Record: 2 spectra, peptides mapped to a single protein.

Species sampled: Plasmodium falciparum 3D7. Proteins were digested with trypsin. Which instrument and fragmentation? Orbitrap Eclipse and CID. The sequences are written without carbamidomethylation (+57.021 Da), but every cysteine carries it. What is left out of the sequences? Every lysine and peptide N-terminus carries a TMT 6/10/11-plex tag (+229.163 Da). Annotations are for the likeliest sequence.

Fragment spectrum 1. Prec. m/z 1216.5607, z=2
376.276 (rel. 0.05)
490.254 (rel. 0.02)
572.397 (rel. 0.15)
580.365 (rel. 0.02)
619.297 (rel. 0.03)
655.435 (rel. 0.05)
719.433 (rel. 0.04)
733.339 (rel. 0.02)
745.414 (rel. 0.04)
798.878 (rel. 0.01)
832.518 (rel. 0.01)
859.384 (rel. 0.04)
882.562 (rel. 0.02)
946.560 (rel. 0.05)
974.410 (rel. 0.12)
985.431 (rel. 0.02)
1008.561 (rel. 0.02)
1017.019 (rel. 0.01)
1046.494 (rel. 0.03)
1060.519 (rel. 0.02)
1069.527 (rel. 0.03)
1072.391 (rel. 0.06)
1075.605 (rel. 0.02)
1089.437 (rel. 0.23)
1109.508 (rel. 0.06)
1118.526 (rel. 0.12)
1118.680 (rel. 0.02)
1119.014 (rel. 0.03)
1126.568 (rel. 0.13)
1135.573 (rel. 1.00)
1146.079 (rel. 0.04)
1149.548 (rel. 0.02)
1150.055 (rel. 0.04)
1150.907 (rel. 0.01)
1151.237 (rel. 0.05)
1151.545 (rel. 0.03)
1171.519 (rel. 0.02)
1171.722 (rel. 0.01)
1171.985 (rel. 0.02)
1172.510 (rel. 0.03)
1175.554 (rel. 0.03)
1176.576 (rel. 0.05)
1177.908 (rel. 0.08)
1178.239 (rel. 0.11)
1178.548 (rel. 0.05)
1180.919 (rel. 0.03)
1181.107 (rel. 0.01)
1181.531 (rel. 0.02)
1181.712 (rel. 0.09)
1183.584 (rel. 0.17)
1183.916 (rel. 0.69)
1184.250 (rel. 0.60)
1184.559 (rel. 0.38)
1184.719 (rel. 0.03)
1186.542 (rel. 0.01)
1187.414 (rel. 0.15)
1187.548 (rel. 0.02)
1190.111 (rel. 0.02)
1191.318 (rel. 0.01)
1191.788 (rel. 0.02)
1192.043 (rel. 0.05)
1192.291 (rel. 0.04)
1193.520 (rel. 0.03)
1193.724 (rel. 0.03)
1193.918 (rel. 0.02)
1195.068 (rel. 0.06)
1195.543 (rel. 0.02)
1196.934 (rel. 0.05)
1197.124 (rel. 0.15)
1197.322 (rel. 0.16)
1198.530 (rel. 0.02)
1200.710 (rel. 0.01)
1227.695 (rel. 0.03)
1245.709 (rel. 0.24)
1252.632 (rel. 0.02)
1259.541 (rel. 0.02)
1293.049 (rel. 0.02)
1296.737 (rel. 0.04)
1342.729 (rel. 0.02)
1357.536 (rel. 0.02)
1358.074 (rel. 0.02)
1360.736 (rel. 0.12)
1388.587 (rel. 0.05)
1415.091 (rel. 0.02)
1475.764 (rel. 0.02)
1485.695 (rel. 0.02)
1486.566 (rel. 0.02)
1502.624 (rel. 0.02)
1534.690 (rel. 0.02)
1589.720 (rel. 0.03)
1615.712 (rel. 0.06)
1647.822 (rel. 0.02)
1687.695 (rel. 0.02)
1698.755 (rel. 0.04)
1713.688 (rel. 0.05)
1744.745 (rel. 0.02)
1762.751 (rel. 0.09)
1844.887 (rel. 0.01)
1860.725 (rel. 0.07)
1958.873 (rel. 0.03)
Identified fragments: 376.276 = y1 | 572.397 = y3 | 719.433 = y4 | 832.518 = y5 | 946.560 = y6 | 1075.605 = y7 | 1245.709 = y9 | 1360.736 = y10 | 1475.764 = y11 | 490.254 = b2 | 619.297 = b3 | 733.339 = b4 | 1072.391 = b7 | 1187.414 = b8 | 1486.566 = b11 | 1713.688 = b13 | 1860.725 = b14 | 655.435 = y4-CH4SO | 882.562 = y6-CH4SO | 1181.712 = y9-CH4SO | 1227.695 = y9-H2O | 1296.737 = y10-CH4SO | 1342.729 = y10-H2O | 1844.887 = y15-H3PO4 | 859.384 = b6-H3PO4 | 974.410 = b7-H3PO4 | 1089.437 = b8-H3PO4 | 1259.541 = b10-H3PO4 | 1388.587 = b11-H3PO4 | 1502.624 = b12-H3PO4 | 1615.712 = b13-H3PO4 | 1762.751 = b14-H3PO4 | 1958.873 = b16-H3PO4 | 1184.559 = precursor-CH4SO++
Shortlist: {"MEENGS[Phospho]DDGLENIM[Oxidation]PVK": 0.99}

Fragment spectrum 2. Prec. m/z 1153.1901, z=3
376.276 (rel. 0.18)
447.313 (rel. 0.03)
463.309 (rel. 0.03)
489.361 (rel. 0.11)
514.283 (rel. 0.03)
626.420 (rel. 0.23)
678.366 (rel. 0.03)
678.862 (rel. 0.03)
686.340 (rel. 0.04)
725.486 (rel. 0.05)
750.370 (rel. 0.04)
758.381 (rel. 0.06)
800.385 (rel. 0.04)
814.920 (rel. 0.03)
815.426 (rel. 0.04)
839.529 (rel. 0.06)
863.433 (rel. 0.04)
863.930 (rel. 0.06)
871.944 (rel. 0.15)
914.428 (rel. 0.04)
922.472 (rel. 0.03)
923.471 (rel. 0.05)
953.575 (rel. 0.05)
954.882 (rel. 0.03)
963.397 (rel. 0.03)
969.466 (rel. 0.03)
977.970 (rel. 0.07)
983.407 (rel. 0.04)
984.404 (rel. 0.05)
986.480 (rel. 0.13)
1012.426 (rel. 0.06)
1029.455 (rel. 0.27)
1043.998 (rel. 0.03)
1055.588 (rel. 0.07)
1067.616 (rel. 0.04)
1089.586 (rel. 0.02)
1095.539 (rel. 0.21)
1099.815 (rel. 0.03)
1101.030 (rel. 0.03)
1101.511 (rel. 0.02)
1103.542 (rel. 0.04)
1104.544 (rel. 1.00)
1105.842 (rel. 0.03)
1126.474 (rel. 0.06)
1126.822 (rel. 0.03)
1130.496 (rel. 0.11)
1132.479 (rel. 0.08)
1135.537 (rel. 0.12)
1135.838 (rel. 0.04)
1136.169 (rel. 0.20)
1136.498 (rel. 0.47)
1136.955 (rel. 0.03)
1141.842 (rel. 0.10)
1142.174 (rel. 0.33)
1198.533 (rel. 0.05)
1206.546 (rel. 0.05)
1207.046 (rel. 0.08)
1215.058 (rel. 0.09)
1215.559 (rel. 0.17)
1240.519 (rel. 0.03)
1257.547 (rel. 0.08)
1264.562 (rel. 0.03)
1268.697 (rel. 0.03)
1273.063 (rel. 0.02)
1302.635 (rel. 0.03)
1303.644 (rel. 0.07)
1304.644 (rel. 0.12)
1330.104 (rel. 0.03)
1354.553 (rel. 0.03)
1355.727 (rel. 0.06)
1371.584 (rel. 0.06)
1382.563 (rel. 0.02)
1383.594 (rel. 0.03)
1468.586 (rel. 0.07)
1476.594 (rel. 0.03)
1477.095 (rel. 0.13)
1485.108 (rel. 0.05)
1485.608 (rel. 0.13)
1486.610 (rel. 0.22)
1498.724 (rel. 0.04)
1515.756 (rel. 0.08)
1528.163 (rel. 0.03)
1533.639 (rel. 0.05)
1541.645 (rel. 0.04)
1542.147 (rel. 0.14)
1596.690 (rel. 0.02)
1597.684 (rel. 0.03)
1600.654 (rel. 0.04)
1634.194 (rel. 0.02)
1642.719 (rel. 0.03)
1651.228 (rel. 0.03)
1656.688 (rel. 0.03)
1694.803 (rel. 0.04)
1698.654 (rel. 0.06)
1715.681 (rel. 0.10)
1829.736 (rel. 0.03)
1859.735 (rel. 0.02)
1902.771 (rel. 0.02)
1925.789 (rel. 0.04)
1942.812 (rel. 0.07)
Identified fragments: 376.276 = y1 | 489.361 = y2 | 626.420 = y3 | 725.486 = y4 | 839.529 = y5 | 953.575 = y6 | 1067.616 = y7 | 1268.697 = y9 | 1355.727 = y10 | 678.366 = y10++ | 1515.756 = y11 | 758.381 = y11++ | 814.920 = y12++ | 871.944 = y13++ | 986.480 = y15++ | 1043.998 = y16++ | 1215.058 = y19++ | 686.340 = b4 | 800.385 = b5 | 914.428 = b6 | 1029.455 = b7 | 1257.547 = b9 | 1371.584 = b10 | 1486.610 = b11 | 1600.654 = b12 | 1715.681 = b13 | 1829.736 = b14 | 1942.812 = b15 | 1485.108 = b24++ | 1541.645 = b25++ | 1498.724 = y11-NH3 | 863.433 = y13-NH3++ | 977.970 = y15-NH3++ | 1206.546 = y19-NH3++ | 1012.426 = b7-NH3 | 1126.474 = b8-NH3 | 1240.519 = b9-NH3 | 1354.553 = b10-NH3 | 1698.654 = b13-NH3 | 1925.789 = b15-NH3 | 1476.594 = b24-NH3++ | 678.862 = y10++ M+1 | 815.426 = y12++ M+1 | 863.930 = y13-NH3++ M+1 | 1207.046 = y19-NH3++ M+1 | 1215.559 = y19++ M+1 | 1485.608 = b24++ M+1 | 1542.147 = b25++ M+1
Shortlist: {"NNNNNNDNNNDNDNICSNSNNNVHIK": 0.99}

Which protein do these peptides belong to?
Putative E3 ubiquitin-protein ligase protein PFF1365c (PFF1365c, C6KTB7).